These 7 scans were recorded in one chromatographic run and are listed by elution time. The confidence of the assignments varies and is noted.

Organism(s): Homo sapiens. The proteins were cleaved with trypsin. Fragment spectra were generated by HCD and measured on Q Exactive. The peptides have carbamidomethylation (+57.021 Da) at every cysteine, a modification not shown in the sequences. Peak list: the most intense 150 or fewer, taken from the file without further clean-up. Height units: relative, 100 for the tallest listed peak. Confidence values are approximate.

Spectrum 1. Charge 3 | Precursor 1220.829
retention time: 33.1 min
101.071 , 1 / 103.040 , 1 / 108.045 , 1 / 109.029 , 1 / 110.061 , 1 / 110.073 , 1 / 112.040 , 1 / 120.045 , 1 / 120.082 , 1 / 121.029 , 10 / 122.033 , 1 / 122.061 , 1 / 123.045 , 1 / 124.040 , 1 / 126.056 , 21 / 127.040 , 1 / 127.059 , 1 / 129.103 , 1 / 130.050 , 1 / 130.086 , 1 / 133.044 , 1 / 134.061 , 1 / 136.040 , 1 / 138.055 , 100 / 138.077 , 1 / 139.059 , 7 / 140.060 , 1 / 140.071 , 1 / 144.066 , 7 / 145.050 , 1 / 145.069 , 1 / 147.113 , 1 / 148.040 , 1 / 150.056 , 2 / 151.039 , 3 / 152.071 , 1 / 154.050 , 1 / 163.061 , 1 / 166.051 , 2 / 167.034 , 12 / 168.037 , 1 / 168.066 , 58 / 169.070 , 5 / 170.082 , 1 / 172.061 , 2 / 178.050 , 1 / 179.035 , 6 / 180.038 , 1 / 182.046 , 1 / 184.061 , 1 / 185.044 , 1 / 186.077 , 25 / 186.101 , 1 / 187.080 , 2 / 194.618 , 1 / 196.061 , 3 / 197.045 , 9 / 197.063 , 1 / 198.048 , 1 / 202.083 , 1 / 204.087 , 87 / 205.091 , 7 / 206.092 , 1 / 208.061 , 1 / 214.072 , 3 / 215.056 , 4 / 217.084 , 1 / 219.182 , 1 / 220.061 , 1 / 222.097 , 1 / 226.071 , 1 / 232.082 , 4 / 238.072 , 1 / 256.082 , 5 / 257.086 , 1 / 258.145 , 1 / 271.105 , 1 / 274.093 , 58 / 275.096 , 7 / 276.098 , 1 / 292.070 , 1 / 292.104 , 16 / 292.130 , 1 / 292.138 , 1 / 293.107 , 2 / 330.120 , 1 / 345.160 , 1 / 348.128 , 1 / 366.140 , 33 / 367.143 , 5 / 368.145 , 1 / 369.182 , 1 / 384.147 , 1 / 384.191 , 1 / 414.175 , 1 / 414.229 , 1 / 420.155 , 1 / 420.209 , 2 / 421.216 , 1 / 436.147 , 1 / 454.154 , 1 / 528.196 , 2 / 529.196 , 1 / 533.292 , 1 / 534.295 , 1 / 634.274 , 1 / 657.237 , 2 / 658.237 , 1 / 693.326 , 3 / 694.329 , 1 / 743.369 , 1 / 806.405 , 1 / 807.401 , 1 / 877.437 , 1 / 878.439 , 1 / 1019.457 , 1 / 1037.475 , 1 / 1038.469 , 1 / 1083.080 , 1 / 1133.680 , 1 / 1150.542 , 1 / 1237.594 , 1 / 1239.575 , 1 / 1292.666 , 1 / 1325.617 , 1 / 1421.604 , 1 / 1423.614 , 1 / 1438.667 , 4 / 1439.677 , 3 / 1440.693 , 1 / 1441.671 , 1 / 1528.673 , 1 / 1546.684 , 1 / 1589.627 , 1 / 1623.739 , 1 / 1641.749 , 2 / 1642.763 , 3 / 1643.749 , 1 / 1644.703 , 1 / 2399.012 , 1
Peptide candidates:
1) NSSLCALCIGSEK with an N-glycan of about 2222 Da, composition not settled (confidence 90%)
Fragment ions:
- 129.103: y1-18
- 133.044: imm(C(cam))
- 138.055: HexNAc fragment
- 139.059: HexNAc fragment M+1
- 140.060: HexNAc fragment M+2
- 144.066: HexNAc fragment
- 145.069: HexNAc fragment M+1
- 168.066: HexNAc-2H2O
- 169.070: HexNAc-2H2O M+1
- 186.077: HexNAc-H2O
- 187.080: HexNAc-H2O M+1
- 204.087: HexNAc
- 205.091: HexNAc M+1
- 206.092: HexNAc M+2
- 217.084: internal-SE
- 258.145: y2-18
- 274.093: NeuAc-H2O
- 275.096: NeuAc-H2O M+1
- 276.098: NeuAc-H2O M+2
- 292.104: NeuAc
- 293.107: NeuAc M+1
- 345.160: internal-LCA
- 366.140: HexHexNAc
- 367.143: HexHexNAc M+1
- 368.145: HexHexNAc M+2
- 384.191: y10(3+)
- 420.209: y4
- 421.216: y4 M+1
- 528.196: Hex2HexNAc
- 529.196: Hex2HexNAc M+1
- 657.237: HexHexNAcNeuAc
- 658.237: HexHexNAcNeuAc M+1
- 693.326: y6
- 694.329: y6 M+1
- 806.405: y7
- 1037.475: y9
- 1038.469: y9 M+1
- 1438.667: Y0
- 1439.677: Y0 M+1
- 1440.693: Y0 M+2
- 1641.749: Y1
- 1642.763: Y1 M+1

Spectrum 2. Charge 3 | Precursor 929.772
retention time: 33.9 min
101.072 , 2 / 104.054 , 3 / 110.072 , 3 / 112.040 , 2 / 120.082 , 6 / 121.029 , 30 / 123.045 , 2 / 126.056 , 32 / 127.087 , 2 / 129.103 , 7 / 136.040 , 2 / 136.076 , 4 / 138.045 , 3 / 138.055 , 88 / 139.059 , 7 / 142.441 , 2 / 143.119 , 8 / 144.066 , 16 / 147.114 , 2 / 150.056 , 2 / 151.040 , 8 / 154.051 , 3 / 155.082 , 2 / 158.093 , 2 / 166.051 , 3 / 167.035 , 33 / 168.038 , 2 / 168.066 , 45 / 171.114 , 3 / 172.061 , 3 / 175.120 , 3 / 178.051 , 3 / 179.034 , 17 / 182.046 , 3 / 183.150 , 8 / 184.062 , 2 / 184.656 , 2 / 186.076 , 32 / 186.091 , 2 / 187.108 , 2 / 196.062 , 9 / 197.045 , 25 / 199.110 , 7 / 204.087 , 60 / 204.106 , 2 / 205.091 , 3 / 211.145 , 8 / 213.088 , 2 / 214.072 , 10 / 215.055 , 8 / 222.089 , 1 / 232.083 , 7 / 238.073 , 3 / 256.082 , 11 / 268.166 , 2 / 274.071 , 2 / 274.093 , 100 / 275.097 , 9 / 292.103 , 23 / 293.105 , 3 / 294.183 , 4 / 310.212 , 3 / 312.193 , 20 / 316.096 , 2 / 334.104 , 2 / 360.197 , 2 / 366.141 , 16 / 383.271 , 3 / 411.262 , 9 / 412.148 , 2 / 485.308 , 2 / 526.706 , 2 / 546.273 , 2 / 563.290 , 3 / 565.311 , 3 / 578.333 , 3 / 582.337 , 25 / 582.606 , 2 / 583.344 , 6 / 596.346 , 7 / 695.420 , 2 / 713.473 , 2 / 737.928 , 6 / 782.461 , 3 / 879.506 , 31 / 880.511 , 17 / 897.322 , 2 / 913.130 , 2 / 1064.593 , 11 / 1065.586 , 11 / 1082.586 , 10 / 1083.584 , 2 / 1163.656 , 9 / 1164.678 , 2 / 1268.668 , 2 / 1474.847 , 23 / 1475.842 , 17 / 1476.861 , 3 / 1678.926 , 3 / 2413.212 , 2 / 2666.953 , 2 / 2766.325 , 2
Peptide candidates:
1) TPIVGQPSIPGGPVR + O-linked sugar of composition HexNAc2Hex2NeuAc2 (+1312.455 Da) (site open) (confidence 90%)
Fragment ions:
- 101.072: imm(Q)
- 127.087: internal-PG-28
- 138.055: HexNAc fragment
- 139.059: HexNAc fragment M+1
- 144.066: HexNAc fragment
- 155.082: internal-PG
- 158.093: y1-17
- 168.066: HexNAc-2H2O
- 171.114: a2
- 175.120: y1
- 183.150: internal-PI-28
- 186.076: HexNAc-H2O
- 199.110: b2
- 204.087: HexNAc
- 205.091: HexNAc M+1
- 211.145: internal-PI
- 268.166: internal-IPG
- 274.093: NeuAc-H2O
- 275.097: NeuAc-H2O M+1
- 292.103: NeuAc
- 293.105: NeuAc M+1
- 294.183: b3-18
- 310.212: internal-PIV
- 312.193: b3
- 366.141: HexHexNAc
- 411.262: b4
- 565.311: y6-17
- 578.333: b6-18
- 582.337: y6
- 583.344: y6 M+1
- 596.346: b6
- 695.420: y7
- 737.928: Y0(2+)
- 782.461: y8
- 879.506: y9
- 880.511: y9 M+1
- 1064.593: y11
- 1163.656: y12
- 1474.847: Y0
- 1475.842: Y0 M+1

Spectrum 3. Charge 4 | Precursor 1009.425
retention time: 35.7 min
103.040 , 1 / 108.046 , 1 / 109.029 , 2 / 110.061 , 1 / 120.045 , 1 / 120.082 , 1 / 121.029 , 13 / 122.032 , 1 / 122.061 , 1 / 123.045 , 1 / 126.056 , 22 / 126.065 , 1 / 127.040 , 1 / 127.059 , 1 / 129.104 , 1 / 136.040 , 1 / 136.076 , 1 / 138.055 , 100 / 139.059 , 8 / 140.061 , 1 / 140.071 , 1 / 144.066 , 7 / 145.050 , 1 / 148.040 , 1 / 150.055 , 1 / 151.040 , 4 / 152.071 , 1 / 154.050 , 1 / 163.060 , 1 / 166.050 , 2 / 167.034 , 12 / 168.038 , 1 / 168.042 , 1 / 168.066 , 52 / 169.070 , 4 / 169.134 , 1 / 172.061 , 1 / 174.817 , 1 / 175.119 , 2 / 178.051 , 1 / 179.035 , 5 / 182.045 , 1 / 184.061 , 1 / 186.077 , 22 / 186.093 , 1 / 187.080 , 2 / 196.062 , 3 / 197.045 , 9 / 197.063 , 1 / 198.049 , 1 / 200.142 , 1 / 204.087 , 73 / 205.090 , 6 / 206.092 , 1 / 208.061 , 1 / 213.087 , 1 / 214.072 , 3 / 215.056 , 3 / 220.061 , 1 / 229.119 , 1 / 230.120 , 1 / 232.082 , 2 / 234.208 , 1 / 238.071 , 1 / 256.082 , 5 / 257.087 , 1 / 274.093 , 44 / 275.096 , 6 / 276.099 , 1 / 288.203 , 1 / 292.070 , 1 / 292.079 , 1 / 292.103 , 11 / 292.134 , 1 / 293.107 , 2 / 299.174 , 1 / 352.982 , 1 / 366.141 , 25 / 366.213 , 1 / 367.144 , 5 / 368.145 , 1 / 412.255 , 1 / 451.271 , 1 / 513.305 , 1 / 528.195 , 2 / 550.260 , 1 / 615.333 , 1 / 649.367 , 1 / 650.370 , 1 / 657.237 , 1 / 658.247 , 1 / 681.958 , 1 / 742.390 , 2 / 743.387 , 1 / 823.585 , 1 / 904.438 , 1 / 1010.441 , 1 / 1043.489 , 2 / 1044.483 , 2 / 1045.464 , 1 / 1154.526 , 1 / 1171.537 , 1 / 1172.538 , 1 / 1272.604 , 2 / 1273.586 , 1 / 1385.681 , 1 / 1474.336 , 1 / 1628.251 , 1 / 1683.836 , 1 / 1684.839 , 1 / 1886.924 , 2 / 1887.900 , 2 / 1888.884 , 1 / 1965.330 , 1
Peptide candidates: no peptide assigned

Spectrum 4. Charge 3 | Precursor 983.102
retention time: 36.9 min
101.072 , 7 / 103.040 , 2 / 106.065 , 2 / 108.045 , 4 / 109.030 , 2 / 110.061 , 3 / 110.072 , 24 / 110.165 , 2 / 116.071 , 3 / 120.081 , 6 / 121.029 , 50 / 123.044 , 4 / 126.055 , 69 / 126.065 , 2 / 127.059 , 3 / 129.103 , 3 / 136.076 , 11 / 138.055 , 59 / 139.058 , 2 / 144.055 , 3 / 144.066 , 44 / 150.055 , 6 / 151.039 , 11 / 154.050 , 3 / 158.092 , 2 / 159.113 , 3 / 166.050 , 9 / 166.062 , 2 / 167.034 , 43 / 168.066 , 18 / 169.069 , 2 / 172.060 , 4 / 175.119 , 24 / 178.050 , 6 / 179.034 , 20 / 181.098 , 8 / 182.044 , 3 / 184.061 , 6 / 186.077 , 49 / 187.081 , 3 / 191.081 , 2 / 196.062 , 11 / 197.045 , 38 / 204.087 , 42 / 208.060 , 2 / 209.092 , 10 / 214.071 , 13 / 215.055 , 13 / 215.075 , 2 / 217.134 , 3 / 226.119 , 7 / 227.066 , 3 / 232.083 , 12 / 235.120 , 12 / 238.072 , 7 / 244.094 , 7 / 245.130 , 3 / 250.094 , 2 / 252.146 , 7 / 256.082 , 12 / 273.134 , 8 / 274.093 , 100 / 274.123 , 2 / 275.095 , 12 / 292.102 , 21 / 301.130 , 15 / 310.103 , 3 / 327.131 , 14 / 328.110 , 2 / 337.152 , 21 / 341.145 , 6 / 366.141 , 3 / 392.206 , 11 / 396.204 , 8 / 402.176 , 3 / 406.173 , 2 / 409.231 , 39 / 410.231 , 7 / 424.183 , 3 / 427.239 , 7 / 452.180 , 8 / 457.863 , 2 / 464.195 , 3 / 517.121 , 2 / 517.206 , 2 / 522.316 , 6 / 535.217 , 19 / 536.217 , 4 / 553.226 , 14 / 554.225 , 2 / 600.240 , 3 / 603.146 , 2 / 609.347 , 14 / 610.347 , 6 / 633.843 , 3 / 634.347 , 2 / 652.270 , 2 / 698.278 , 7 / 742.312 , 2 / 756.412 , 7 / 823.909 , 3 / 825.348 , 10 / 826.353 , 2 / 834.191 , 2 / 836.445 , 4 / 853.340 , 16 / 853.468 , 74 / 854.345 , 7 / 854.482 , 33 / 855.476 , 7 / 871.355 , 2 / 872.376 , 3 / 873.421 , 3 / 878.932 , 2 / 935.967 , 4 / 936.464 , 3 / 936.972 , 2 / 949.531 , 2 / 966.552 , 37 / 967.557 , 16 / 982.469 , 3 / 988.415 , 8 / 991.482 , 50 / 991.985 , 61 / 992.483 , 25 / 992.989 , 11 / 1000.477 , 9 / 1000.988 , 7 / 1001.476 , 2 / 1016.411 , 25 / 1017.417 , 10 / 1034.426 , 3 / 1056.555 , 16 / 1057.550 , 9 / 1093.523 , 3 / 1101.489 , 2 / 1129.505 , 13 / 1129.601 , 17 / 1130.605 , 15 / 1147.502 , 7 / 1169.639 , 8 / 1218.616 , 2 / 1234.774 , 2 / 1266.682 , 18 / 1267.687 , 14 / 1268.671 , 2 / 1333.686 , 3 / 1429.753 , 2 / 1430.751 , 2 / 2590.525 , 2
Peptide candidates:
1) EPQDTYHYLPFSLPHR and O-linked sugar of composition HexNAc1Hex1NeuAc2 (+947.323 Da), position not fixed by the fragments (confidence 90%)
Fragment ions:
- 101.072: imm(Q)
- 110.072: imm(H)
- 120.081: imm(F)
- 136.076: imm(Y)
- 138.055: HexNAc fragment
- 139.058: HexNAc fragment M+1
- 144.066: HexNAc fragment
- 168.066: HexNAc-2H2O
- 169.069: HexNAc-2H2O M+1
- 175.119: y1
- 186.077: HexNAc-H2O
- 187.081: HexNAc-H2O M+1
- 204.087: HexNAc
- 209.092: b2-18
- 217.134: internal-PF-28
- 226.119: internal-PQ
- 235.120: internal-PH
- 244.094: internal-QD
- 245.130: internal-PF
- 273.134: internal-YH-28
- 274.093: NeuAc-H2O
- 275.095: NeuAc-H2O M+1
- 292.102: NeuAc
- 301.130: internal-YH
- 337.152: b3-18
- 341.145: internal-PQD
- 366.141: HexHexNAc
- 392.206: y3-17
- 402.176: internal-TYH
- 409.231: y3
- 410.231: y3 M+1
- 427.239: y7(2+)
- 452.180: b4-18
- 464.195: internal-YHY
- 517.206: internal-DTYH
- 522.316: y4
- 553.226: b5-18
- 554.225: b5-18 M+1
- 609.347: y5
- 610.347: y5 M+1
- 633.843: y10(2+)
- 634.347: y10(2+) M+1
- 742.312: internal-PQDTYH
- 756.412: y6
- 836.445: y7-17
- 853.340: b7-18
- 853.468: y7
- 854.345: b7-18 M+1
- 878.932: y14-17(2+)
- 935.967: y15(2+)
- 936.464: y15(2+) M+1
- 936.972: y15(2+) M+2
- 966.552: y8
- 967.557: y8 M+1
- 1000.477: Y0(2+)
- 1016.411: b8-18
- 1017.417: b8-18 M+1
- 1034.426: b8
- 1129.505: b9-18
- 1147.502: b9
- 1266.682: y10
- 1267.687: y10 M+1

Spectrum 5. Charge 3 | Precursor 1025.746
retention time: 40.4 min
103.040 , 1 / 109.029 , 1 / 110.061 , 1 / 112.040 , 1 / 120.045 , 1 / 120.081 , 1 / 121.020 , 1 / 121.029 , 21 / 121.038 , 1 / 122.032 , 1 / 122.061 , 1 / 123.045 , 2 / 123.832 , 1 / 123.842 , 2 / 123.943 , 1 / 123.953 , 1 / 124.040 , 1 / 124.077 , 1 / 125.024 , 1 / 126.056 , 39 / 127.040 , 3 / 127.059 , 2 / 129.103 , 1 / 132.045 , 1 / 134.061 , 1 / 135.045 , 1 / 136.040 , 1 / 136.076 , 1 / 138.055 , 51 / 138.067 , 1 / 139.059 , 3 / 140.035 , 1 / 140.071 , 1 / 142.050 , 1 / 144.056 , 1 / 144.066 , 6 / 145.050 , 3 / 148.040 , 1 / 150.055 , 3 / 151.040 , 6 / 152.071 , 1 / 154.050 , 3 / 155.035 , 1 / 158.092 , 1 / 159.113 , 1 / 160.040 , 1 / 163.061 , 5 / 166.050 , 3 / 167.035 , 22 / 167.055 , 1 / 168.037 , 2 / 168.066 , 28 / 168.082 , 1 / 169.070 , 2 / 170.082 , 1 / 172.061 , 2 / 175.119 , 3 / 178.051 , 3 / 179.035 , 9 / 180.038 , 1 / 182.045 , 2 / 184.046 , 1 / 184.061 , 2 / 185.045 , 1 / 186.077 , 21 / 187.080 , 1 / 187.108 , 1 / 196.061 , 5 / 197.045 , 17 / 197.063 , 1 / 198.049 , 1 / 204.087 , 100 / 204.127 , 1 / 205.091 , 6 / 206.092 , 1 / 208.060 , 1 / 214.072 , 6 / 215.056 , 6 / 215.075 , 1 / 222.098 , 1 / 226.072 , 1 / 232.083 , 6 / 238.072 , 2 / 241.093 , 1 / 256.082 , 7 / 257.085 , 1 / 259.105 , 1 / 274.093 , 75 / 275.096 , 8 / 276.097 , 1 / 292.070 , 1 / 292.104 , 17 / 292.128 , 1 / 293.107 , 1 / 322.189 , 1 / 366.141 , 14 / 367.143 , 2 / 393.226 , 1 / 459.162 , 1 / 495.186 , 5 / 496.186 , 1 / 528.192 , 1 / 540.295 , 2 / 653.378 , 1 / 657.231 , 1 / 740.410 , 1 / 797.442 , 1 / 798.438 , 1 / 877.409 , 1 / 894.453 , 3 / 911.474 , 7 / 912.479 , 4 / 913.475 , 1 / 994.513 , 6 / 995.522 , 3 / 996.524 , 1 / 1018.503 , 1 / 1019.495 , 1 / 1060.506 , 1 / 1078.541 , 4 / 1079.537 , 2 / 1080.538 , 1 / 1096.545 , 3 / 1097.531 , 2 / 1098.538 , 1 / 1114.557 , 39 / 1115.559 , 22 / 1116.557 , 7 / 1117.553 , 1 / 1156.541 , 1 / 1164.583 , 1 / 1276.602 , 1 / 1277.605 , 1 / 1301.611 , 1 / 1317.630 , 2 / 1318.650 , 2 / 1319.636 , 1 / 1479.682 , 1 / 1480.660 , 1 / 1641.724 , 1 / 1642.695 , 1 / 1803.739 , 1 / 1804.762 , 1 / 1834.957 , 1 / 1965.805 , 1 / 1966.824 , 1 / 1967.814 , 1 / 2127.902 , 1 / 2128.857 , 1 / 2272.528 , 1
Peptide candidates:
1) N[Glycan:HexNAc3Hex6NeuAc2]GSLFAFR (confidence 90%)
Modifications: an N-glycan of composition HexNAc3Hex6NeuAc2 on N1
Theoretical neutral mass: 3074.2120 Da
Backbone bonds with an ion: 2 of 7
Fragment ions:
- 120.081: imm(F)
- 138.055: HexNAc fragment
- 139.059: HexNAc fragment M+1
- 144.066: HexNAc fragment
- 168.066: HexNAc-2H2O
- 169.070: HexNAc-2H2O M+1
- 175.119: y1
- 186.077: HexNAc-H2O
- 187.080: HexNAc-H2O M+1
- 204.087: HexNAc
- 205.091: HexNAc M+1
- 206.092: HexNAc M+2
- 274.093: NeuAc-H2O
- 275.096: NeuAc-H2O M+1
- 276.097: NeuAc-H2O M+2
- 292.104: NeuAc
- 293.107: NeuAc M+1
- 366.141: HexHexNAc
- 367.143: HexHexNAc M+1
- 528.192: Hex2HexNAc
- 540.295: y4
- 911.474: Y0
- 912.479: Y0 M+1
- 913.475: Y0 M+2
- 1114.557: Y1
- 1115.559: Y1 M+1
- 1116.557: Y1 M+2
- 1117.553: Y1 M+3
- 1317.630: Y2
- 1479.682: Y3

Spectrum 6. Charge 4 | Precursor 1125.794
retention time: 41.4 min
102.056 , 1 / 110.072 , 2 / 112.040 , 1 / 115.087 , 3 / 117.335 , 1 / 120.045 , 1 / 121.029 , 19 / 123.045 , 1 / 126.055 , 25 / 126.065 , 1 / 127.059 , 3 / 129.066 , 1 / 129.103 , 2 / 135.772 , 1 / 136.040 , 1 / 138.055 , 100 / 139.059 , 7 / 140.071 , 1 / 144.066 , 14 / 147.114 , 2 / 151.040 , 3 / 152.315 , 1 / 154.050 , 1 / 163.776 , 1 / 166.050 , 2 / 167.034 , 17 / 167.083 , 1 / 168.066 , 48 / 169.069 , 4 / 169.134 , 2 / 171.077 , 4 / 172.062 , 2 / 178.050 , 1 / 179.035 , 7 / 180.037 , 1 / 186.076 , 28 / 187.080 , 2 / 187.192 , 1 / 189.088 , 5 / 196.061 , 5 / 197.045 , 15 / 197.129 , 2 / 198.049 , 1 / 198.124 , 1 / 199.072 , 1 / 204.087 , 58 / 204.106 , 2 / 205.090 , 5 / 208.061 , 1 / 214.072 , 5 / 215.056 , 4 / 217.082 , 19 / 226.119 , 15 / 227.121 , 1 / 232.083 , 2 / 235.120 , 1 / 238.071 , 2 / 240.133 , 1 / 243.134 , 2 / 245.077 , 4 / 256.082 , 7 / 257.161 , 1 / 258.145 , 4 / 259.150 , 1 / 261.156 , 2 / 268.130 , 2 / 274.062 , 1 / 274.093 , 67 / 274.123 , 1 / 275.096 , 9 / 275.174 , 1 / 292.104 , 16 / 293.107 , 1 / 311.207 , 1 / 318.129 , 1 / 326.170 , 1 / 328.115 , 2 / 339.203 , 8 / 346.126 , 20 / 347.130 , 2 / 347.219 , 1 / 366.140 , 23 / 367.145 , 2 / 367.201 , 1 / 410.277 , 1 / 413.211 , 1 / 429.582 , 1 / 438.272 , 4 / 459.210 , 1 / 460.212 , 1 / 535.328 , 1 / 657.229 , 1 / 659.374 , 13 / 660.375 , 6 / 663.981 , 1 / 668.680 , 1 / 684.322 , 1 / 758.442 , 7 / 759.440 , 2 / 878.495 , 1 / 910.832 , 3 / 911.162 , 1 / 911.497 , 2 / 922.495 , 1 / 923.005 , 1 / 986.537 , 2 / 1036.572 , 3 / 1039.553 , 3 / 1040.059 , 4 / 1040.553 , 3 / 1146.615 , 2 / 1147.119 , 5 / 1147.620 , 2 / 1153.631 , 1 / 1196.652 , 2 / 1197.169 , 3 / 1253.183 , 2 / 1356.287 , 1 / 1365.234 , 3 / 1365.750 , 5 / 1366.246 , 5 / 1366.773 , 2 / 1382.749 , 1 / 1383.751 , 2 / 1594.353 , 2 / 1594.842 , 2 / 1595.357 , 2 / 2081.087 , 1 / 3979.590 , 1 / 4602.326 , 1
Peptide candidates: not identified

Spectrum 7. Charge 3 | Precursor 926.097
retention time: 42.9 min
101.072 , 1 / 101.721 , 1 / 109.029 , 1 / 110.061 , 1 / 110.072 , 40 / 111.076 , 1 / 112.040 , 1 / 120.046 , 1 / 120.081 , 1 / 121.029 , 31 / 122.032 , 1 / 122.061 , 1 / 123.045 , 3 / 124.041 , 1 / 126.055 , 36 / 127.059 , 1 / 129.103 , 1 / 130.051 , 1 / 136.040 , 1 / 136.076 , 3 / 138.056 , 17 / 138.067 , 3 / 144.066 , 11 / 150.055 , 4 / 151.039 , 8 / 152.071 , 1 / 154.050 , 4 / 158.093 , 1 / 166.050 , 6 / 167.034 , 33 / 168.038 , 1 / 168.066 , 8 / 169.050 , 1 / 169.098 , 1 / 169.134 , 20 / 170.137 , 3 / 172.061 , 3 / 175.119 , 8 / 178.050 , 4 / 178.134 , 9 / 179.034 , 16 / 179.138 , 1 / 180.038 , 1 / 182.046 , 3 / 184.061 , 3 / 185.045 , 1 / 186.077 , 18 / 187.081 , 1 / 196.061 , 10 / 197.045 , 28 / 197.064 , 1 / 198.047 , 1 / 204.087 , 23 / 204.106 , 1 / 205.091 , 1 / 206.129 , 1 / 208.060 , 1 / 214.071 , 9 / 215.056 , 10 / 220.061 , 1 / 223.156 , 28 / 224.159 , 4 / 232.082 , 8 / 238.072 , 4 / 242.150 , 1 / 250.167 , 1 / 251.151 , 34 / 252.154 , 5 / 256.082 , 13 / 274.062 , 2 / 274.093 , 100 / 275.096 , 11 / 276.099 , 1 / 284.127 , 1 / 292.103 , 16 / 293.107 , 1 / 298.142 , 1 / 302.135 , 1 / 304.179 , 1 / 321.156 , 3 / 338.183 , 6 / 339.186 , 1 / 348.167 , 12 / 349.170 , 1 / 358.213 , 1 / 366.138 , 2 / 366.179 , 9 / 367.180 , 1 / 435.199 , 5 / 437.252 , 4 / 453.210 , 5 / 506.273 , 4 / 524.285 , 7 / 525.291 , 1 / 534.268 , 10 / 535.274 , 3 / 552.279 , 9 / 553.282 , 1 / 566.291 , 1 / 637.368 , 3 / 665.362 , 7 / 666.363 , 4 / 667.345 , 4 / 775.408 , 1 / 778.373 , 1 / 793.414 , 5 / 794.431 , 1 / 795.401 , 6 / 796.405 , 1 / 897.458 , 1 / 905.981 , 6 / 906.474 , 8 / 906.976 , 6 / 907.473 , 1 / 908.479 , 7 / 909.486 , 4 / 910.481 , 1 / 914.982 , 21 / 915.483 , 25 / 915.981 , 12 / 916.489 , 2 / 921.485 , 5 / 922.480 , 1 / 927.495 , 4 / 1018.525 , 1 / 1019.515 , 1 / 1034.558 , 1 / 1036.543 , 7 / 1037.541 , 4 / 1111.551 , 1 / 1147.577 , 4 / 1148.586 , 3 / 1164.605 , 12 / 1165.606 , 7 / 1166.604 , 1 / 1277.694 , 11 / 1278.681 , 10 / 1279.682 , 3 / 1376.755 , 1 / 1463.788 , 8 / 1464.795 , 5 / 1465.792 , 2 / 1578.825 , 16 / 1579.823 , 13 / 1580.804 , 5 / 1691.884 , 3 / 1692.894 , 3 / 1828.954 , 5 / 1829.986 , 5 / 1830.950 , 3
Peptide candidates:
1) HLDSVLQQLQTEVYR plus O-linked sugar of composition HexNAc1Hex1NeuAc2 (+947.323 Da), site not determined (confidence 90%)
Fragment ions:
- 101.072: imm(Q)
- 110.072: imm(H)
- 111.076: imm(H) M+1
- 136.076: imm(Y)
- 138.056: HexNAc fragment
- 144.066: HexNAc fragment
- 158.093: y1-17
- 168.066: HexNAc-2H2O
- 175.119: y1
- 186.077: HexNAc-H2O
- 187.081: HexNAc-H2O M+1
- 204.087: HexNAc
- 205.091: HexNAc M+1
- 223.156: a2
- 224.159: a2 M+1
- 242.150: internal-LQ
- 251.151: b2
- 252.154: b2 M+1
- 274.093: NeuAc-H2O
- 275.096: NeuAc-H2O M+1
- 276.099: NeuAc-H2O M+2
- 284.127: internal-DSV-18
- 292.103: NeuAc
- 293.107: NeuAc M+1
- 302.135: internal-DSV
- 321.156: y2-17
- 338.183: y2
- 339.186: y2 M+1
- 348.167: b3-18
- 349.170: b3-18 M+1
- 366.138: HexHexNAc
- 366.179: b3
- 367.180: b3 M+1
- 435.199: b4-18
- 437.252: y3
- 453.210: b4
- 524.285: a5
- 525.291: a5 M+1
- 534.268: b5-18
- 535.274: b5-18 M+1
- 552.279: b5
- 553.282: b5 M+1
- 566.291: y4
- 637.368: a6
- 665.362: b6
- 666.363: b6 M+1
- 667.345: y5
- 778.373: y6-17
- 793.414: b7
- 795.401: y6
- 796.405: y6 M+1
- 908.479: y7
- 909.486: y7 M+1
- 914.982: Y0(2+)
- 915.483: Y0(2+) M+1
- 915.981: Y0(2+) M+2
- 916.489: Y0(2+) M+3
- 921.485: b8
- 922.480: b8 M+1
- 1019.515: y8-17
- 1034.558: b9
- 1036.543: y8
- 1037.541: y8 M+1
- 1147.577: y9-17
- 1148.586: y9-17 M+1
- 1164.605: y9
- 1165.606: y9 M+1
- 1166.604: y9 M+2
- 1277.694: y10
- 1376.755: y11
- 1463.788: y12
- 1464.795: y12 M+1
- 1465.792: y12 M+2
- 1578.825: y13
- 1579.823: y13 M+1
- 1691.884: y14
- 1692.894: y14 M+1
- 1828.954: Y0